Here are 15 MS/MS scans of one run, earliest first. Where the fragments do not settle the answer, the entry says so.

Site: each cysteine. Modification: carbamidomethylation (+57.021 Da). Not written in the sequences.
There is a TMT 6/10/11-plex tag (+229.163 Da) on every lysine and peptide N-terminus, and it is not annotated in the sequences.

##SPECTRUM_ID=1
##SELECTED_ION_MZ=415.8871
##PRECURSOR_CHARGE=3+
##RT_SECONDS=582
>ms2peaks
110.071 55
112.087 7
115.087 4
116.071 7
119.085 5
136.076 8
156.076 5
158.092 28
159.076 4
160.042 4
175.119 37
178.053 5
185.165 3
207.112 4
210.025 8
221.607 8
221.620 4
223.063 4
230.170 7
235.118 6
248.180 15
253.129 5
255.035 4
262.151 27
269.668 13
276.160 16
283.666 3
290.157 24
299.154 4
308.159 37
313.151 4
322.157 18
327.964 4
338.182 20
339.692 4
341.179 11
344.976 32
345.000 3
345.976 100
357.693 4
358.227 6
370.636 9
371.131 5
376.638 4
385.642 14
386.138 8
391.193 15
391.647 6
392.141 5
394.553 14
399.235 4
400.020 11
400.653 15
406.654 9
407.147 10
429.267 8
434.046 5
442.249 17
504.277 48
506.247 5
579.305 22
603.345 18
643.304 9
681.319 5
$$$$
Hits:
1. M[+15.9949]EHVLESR (almost certain, 99%)
Assignments: 110.071 imm. H, 504.277 y(4), 175.119 y(1), 158.092 y(1)-NH3, 262.151 y(2), 579.305 b(3)-CH4SO, 603.345 y(5), 322.157 b(3)^2, 442.249 b(2)-CH4SO, 391.193 y(3), 394.553 prec-CH4SO^3, 643.304 b(3), 112.087 imm. R-NH3, 230.170 intact tag, 506.247 b(2), 313.151 b(3)-H2O^2

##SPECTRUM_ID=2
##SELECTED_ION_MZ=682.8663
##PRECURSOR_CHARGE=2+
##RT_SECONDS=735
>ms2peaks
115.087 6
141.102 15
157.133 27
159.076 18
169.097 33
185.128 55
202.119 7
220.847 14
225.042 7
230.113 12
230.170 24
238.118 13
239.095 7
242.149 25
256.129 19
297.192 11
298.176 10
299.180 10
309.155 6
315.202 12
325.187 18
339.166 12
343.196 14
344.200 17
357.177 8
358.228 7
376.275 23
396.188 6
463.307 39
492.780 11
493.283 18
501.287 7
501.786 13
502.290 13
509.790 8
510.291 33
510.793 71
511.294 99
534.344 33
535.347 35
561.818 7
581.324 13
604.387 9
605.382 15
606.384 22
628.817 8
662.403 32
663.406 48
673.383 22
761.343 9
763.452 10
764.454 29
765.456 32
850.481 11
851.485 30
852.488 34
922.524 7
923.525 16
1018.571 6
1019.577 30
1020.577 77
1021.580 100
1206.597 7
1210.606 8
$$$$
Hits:
1. QCQDVEK (highly likely, 90%)
Assignments: 230.170 intact tag, 376.275 y(1), 761.343 b(4), 604.387 y(3), 358.228 b(1)

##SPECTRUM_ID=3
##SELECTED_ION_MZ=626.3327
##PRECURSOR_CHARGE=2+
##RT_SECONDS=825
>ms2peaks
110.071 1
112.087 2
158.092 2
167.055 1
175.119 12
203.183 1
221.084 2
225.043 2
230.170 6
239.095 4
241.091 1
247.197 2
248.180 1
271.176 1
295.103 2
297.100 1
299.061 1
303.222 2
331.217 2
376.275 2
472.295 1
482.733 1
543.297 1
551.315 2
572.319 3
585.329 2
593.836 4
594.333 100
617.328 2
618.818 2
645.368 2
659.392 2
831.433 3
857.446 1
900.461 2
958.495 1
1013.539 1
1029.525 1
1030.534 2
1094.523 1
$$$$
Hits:
1. TM[+15.9949]EATNALR (highly likely, 90%)
Assignments: 594.333 prec-CH4SO^2, 175.119 y(1), 230.170 intact tag, 303.222 a(1), 617.328 prec-H2O^2, 331.217 b(1), 158.092 y(1)-NH3, 645.368 y(6), 900.461 b(7)-CH4SO, 112.087 imm. R-NH3, 271.176 y(2)-NH3, 543.297 b(3)-CH4SO, 857.446 y(8)-CH4SO

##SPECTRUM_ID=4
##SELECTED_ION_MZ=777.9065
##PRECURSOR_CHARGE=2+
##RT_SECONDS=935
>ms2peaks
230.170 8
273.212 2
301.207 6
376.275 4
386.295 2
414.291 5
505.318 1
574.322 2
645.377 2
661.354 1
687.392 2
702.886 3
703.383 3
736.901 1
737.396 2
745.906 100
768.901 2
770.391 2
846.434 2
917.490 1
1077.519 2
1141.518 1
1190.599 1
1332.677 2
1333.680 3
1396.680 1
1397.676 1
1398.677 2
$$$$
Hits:
1. AICSGQGM[+15.9949]EK (almost certain, 99%)
Assignments: 745.906 prec-CH4SO^2, 230.170 intact tag, 301.207 b(1), 414.291 b(2), 376.275 y(1), 273.212 a(1), 574.322 b(3), 1077.519 y(8)-CH4SO, 386.295 a(2), 645.377 y(4)-CH4SO, 768.901 prec-H2O^2, 846.434 b(6), 1190.599 y(9)-CH4SO, 1141.518 y(8), 661.354 b(4), 917.490 y(7)-CH4SO, 505.318 y(2)

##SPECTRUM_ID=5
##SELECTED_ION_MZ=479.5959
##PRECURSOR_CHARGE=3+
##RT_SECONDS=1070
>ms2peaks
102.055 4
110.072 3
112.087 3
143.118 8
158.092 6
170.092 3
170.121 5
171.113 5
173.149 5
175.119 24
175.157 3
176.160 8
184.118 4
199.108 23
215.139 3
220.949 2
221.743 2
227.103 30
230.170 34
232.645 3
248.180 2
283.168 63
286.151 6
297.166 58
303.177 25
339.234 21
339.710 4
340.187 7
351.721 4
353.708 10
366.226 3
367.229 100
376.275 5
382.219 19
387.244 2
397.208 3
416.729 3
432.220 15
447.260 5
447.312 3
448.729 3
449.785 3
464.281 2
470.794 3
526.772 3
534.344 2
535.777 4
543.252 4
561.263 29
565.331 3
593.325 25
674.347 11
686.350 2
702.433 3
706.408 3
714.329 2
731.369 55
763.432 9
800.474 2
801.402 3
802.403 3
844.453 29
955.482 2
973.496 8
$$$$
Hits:
1. HPELGLEEQR (almost certain, 99%)
Assignments: 367.229 b(1), 297.166 b(3)^2, 731.369 y(6), 230.170 intact tag, 227.103 PE internal, 844.453 y(7), 561.263 y(4), 593.325 b(3), 303.177 y(2), 175.119 y(1), 199.108 PE-CO internal, 339.234 a(1), 382.219 b(5)^2, 432.220 y(3), 674.347 y(5), 353.708 b(4)^2, 763.432 b(5), 143.118 LG-CO internal, 973.496 y(8), 340.187 PEL internal, 286.151 y(2)-NH3, 158.092 y(1)-NH3, 171.113 LG internal, 184.118 b(1)^2, 535.777 y(9)^2, 102.055 imm. E, 543.252 y(4)-H2O, 232.645 b(2)^2, 397.208 PELG internal, 526.772 y(9)-H2O^2, 565.331 a(3), 110.072 imm. H, 706.408 b(4), 112.087 imm. R-NH3, 955.482 y(8)-H2O, 464.281 b(2)

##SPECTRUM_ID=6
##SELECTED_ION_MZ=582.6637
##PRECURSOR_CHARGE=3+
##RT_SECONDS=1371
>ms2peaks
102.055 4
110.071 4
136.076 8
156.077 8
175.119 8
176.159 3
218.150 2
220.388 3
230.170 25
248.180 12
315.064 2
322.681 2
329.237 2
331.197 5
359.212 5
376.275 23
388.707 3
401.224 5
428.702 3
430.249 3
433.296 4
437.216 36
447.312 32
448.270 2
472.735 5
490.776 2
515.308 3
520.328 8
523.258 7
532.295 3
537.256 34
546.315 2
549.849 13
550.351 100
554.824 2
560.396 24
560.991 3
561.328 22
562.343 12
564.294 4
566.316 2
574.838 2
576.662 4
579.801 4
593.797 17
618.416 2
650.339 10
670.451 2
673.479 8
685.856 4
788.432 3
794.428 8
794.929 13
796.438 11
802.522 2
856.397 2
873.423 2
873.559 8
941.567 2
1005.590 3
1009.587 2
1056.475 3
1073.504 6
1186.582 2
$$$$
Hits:
1. ERENDAEILAK (almost certain, 99%)
Assignments: 437.216 b(5)^2, 537.256 b(7)^2, 447.312 y(2), 230.170 intact tag, 560.396 y(3), 376.275 y(1), 593.797 b(8)^2, 650.339 b(9)^2, 873.559 y(6), 673.479 y(4), 1073.504 b(7), 359.212 b(1), 472.735 b(6)^2, 576.662 prec-H2O^3, 685.856 b(10)^2, 102.055 imm. E, 1056.475 b(7)-NH3, 428.702 b(5)-NH3^2, 515.308 b(2), 856.397 b(5)-NH3, 322.681 b(3)^2, 1186.582 b(8), 802.522 y(5), 873.423 b(5)

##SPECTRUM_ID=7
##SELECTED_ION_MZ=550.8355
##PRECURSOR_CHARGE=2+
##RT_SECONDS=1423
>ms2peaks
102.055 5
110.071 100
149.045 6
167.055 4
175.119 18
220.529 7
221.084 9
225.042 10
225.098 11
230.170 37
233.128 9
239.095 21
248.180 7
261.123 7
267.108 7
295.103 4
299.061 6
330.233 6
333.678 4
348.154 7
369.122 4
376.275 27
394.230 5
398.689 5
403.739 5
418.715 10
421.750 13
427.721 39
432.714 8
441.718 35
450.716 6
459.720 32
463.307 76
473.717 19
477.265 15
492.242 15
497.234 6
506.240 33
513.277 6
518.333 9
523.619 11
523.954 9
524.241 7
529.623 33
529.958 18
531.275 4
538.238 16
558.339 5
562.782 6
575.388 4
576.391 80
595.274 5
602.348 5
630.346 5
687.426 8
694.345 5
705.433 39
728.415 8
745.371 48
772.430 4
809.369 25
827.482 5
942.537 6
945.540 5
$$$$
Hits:
1. VEGVNVVR (highly likely, 90%)
Assignments: 230.170 intact tag, 175.119 y(1), 728.415 b(5), 102.055 imm. E, 827.482 b(6), 772.430 y(7)

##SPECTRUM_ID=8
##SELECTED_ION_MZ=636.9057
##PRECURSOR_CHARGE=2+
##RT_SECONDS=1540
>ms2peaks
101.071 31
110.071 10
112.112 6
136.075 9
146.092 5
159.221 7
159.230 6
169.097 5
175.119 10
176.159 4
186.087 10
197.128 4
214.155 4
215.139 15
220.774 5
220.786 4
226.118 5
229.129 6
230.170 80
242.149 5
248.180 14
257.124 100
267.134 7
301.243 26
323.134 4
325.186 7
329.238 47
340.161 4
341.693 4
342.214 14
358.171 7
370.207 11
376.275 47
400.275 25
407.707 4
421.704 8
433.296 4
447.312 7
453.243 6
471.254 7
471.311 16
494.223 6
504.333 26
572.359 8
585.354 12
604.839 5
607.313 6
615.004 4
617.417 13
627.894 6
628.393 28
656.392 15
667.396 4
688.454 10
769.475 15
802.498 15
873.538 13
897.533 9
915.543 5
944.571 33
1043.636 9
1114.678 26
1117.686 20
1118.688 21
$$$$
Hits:
1. VAANALQK (almost certain, 99%)
Assignments: 257.124 AAN internal, 230.170 intact tag, 329.238 b(1), 376.275 y(1), 944.571 y(7), 101.071 imm. Q, 628.393 prec-NH3^2, 504.333 y(2), 301.243 a(1), 400.275 b(2), 471.311 b(3), 656.392 b(5), 802.498 y(5), 769.475 b(6), 873.538 y(6), 617.417 y(3), 585.354 b(4), 370.207 ANAL internal, 688.454 y(4), 897.533 b(7), 627.894 prec-H2O^2

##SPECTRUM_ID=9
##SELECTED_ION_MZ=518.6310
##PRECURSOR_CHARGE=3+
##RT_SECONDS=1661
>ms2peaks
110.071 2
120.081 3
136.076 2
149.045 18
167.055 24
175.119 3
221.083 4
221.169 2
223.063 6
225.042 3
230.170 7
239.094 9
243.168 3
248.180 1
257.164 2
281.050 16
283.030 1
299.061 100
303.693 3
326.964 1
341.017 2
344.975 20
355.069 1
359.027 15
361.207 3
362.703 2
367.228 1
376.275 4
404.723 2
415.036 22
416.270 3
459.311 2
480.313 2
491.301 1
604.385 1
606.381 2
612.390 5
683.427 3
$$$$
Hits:
1. VSPVASNFM[+15.9949]K (highly likely, 90%)
Assignments: 230.170 intact tag, 612.390 b(4), 376.275 y(1), 416.270 b(2), 120.081 imm. F, 683.427 b(5), 606.381 y(3)-CH4SO, 459.311 y(2)-CH4SO

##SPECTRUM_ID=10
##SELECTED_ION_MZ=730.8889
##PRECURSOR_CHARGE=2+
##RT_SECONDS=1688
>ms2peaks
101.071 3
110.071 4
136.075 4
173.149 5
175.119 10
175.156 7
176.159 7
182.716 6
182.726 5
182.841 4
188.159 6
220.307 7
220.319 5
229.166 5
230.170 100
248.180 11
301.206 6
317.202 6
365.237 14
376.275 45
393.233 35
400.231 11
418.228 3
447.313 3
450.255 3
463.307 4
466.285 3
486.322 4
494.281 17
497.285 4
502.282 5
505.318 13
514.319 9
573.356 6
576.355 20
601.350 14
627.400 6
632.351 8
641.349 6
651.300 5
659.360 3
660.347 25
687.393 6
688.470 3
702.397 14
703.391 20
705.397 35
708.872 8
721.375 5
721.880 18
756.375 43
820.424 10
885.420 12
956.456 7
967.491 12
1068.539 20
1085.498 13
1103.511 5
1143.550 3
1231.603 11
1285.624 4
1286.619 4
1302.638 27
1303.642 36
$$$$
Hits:
1. YTFDEAEK (almost certain, 99%)
Assignments: 230.170 intact tag, 376.275 y(1), 756.375 b(4), 705.397 y(4), 393.233 b(1), 1068.539 y(7), 576.355 y(3), 721.880 prec-H2O^2, 494.281 b(2), 365.237 a(1), 1085.498 b(7), 505.318 y(2), 885.420 b(5), 967.491 y(6), 820.424 y(5), 956.456 b(6), 641.349 b(3), 687.393 y(4)-H2O, 136.075 imm. Y, 466.285 a(2)

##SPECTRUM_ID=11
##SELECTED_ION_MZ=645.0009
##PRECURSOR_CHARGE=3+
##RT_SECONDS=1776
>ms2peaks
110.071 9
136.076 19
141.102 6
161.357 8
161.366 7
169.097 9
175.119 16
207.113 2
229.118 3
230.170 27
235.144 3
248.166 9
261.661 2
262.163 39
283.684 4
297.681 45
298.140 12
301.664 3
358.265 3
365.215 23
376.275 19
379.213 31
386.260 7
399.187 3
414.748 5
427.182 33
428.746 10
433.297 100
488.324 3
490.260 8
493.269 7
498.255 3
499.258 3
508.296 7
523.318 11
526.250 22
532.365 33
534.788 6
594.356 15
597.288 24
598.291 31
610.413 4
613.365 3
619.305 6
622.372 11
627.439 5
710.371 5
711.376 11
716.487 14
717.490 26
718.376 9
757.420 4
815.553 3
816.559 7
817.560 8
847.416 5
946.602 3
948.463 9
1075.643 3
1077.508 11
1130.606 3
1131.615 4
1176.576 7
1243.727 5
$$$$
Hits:
1. GVHAYVETEVESIDR (almost certain, 99%)
Assignments: 297.681 b(4)^2, 262.163 b(3)^2, 379.213 b(5)^2, 230.170 intact tag, 136.076 imm. Y, 175.119 y(1), 594.356 b(4), 1077.508 y(9), 523.318 b(3), 428.746 b(6)^2, 718.376 y(6), 948.463 y(8), 110.071 imm. H, 490.260 y(4), 386.260 b(2), 1176.576 y(10), 493.269 b(7)^2, 619.305 y(5), 534.788 b(8)-H2O^2, 847.416 y(7), 757.420 b(5), 358.265 a(2)

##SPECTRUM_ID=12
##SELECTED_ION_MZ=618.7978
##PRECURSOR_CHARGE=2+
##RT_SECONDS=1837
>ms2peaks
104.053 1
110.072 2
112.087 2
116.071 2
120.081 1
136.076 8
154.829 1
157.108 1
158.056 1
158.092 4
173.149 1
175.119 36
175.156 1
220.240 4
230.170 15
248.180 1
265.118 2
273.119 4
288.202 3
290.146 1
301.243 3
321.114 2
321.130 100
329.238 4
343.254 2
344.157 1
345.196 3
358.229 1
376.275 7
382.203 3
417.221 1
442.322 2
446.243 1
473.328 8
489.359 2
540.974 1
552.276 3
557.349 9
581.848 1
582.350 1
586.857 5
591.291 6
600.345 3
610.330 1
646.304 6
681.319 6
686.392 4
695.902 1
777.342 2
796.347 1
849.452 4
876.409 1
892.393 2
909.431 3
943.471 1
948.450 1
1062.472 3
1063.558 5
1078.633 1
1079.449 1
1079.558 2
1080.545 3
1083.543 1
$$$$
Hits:
1. DWDMVADR (almost certain, 99%)
Assignments: 175.119 y(1), 230.170 intact tag, 646.304 b(3), 591.291 y(5), 273.119 y(2)-NH3, 158.092 y(1)-NH3, 345.196 b(1), 1062.472 b(7), 777.342 b(4), 112.087 imm. R-NH3, 892.393 y(7), 876.409 b(5), 104.053 imm. M, 290.146 y(2), 344.157 y(3)-NH3, 157.108 y(1)-H2O
Likely interfering peptide: VLDEYVDR/2 at m/z 619.34, with 442.322 b(2), 552.276 y(4), 557.349 b(3), 681.319 y(5), 686.392 b(4), 796.347 y(6), 849.452 b(5), 909.431 y(7)

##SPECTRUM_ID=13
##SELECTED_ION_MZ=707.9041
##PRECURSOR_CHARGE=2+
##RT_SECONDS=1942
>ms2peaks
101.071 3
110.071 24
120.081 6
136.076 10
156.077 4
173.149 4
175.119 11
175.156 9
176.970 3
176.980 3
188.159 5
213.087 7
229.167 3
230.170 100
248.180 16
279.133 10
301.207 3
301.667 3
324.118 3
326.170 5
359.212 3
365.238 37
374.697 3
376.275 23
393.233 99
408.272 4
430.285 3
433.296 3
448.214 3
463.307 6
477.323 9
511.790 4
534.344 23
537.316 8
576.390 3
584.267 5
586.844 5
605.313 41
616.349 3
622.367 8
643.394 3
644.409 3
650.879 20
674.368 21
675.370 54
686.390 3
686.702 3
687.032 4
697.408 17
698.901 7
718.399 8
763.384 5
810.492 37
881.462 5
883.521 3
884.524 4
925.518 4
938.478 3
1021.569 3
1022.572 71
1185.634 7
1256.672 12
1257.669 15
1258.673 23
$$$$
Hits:
1. YPDIYGTK (almost certain, 99%)
Assignments: 230.170 intact tag, 393.233 b(1), 1022.572 y(7), 605.313 b(3), 365.238 a(1), 810.492 y(5), 376.275 y(1), 534.344 y(3), 697.408 y(4), 136.076 imm. Y, 477.323 y(2), 718.399 b(4), 698.901 prec-H2O^2, 213.087 PD internal, 881.462 b(5), 326.170 PDI internal, 925.518 y(6), 511.790 y(7)^2, 938.478 b(6)

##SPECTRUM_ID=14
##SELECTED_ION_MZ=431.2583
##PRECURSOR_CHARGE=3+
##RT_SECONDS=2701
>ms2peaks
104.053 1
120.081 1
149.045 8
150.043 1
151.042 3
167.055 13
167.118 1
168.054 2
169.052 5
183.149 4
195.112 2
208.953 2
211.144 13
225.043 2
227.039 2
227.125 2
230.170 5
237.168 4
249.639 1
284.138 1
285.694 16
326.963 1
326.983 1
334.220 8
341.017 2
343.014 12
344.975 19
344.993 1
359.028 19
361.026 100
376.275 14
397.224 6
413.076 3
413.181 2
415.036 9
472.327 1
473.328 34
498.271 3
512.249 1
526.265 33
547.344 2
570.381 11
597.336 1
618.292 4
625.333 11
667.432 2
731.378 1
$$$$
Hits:
1. FLGIAGTDLR (about even, 60%)
Assignments: 230.170 intact tag, 547.344 b(3), 120.081 imm. F

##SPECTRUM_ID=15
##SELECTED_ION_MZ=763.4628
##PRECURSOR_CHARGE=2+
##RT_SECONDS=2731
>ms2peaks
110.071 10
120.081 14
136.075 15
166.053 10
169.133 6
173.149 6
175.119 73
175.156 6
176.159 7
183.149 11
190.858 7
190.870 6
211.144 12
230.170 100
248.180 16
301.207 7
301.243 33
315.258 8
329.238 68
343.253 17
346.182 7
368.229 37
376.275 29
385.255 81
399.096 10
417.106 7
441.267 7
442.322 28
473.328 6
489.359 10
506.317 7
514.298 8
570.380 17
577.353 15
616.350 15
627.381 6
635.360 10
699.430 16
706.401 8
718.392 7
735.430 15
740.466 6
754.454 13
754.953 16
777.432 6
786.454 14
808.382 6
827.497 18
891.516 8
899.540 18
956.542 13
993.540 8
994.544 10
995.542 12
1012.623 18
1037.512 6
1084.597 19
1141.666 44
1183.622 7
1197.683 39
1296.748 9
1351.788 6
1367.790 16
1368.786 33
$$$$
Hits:
1. VLQESILEPIR (almost certain, 99%)
Assignments: 230.170 intact tag, 385.255 y(3), 175.119 y(1), 329.238 b(1), 1141.666 b(8), 1197.683 y(10), 368.229 y(3)-NH3, 301.243 a(1), 442.322 b(2), 1084.597 y(9), 899.540 b(6), 827.497 y(7), 1012.623 b(7), 570.380 b(3), 754.953 prec-NH3^2, 786.454 b(5), 754.454 prec-H2O^2, 956.542 y(8), 211.144 PI internal, 183.149 PI-CO internal, 514.298 y(4), 627.381 y(5), 740.466 y(6)

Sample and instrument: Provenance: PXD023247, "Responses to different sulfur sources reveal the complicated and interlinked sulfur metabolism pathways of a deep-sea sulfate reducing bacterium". Species sampled: Oceanidesulfovibrio marinus. Sample details: run type: fraction series; strain: CS1; material: cells. Protease used: trypsin. Setup: Q Exactive Plus, HCD.